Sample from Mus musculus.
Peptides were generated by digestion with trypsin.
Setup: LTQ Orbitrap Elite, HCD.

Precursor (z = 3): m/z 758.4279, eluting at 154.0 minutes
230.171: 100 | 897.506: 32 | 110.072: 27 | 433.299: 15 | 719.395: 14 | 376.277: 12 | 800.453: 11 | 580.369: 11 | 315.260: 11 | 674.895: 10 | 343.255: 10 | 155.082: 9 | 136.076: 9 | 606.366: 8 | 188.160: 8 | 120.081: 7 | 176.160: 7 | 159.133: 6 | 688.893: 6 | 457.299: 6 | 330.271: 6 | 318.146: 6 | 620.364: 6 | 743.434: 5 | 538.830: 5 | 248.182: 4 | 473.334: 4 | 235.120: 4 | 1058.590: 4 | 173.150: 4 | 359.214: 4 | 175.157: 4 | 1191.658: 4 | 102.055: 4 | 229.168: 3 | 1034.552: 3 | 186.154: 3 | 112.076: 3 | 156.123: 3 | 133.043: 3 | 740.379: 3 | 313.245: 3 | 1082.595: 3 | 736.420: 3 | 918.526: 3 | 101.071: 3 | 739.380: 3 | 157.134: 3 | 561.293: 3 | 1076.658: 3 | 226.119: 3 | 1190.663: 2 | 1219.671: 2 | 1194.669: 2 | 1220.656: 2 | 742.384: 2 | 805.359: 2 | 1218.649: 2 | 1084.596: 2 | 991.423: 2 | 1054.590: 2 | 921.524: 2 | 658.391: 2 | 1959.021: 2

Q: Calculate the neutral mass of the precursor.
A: Neutral mass = 3 × (m/z − 1.00728) = 2272.262 Da.

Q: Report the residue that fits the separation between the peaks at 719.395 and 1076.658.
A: The gap equals 357.263 and corresponds to lysine (K) with a TMT 6/10/11-plex tag, which has a residue mass of 357.258.

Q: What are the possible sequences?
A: (tmt)-INFDK(tmt)YHPGYFGK(tmt)
Estimated confidence: very strong, 99%
Other candidates: n/a

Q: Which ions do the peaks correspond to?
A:
376.28,y1 +K(tmt)
433.30,y2 +G
580.37,y3 +F
743.43,y4 +Y
800.45,y5 +G
897.51,y6 +P
343.26,b1 +(tmt)-I
457.30,b2 +N
719.40,b4 +FD
1076.66,b5 +K(tmt)
538.83,b5 2+
620.36,b6 2+ +Y
688.89,b7 2+ +H
315.26,a1
155.08,internal PG
235.12,internal HP
318.15,internal PGY
658.39,internal K(tmt)YH
110.07,Imm-H
120.08,Imm-F
136.08,Imm-Y
230.17,tag ion